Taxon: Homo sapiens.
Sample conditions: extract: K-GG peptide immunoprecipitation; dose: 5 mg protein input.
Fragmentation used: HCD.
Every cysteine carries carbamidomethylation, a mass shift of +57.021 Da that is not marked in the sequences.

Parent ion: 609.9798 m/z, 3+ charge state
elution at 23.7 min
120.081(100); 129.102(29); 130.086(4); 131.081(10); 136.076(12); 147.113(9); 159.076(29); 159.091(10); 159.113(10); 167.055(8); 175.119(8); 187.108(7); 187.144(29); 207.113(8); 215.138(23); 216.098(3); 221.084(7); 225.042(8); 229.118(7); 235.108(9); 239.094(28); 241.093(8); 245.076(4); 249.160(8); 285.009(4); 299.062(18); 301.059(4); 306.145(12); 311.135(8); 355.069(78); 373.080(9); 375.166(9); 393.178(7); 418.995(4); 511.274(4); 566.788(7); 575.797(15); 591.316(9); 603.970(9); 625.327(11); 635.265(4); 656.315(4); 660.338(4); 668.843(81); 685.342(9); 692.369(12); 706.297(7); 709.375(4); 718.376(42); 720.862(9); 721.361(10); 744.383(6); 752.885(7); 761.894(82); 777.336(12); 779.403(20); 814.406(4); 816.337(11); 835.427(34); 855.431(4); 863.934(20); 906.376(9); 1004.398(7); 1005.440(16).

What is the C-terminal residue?
The residue is asparagine (N).

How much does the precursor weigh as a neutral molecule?
1826.918 Da, found by subtracting 1.00728 from the m/z and multiplying the difference by 3.

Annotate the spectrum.
131.08 -> y_2^2+ +KN; 511.27 -> y_9^2+; 575.80 -> y_10^2+ +E; 625.33 -> y_11^2+ +V; 668.84 -> y_12^2+ +S; 718.38 -> y_13^2+ +V; 761.89 -> y_14^2+ +S; 835.43 -> y_15^2+ +F; 863.93 -> y_16^2+ +G; 159.08 -> b_2 +TG; 306.15 -> b_3 +F; 393.18 -> b_4 +S; 566.79 -> y_10-H2O^2+; 709.38 -> y_13-H2O^2+; 752.89 -> y_14-H2O^2+; 855.43 -> y_16-NH3^2+; 375.17 -> b_4-H2O; 660.34 -> b_7-H2O; 603.97 -> precursor-H2O^3+; 159.11 -> int(SV-CO); 187.11 -> int(SV); 207.11 -> int(FS-CO); 229.12 -> int(VE); 235.11 -> int(FS); 120.08 -> imm F

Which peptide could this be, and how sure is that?
* TGFSVSVEKSTSSNRKN, probability 0.99

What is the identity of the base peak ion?
Identity of m/z 120.081: imm F - the immonium ion of phenylalanine.

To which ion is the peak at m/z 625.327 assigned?
m/z 625.327 is identified as y_11^2+, representing the last 11 residues (VEKSTSSNRKN), charge 2+.

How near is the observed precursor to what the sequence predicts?
The calculated value is m/z 609.9780, and the resulting error is +2.9 ppm.

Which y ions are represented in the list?
y2, y9, y10, y11, y12, y13, y14, y15 and y16.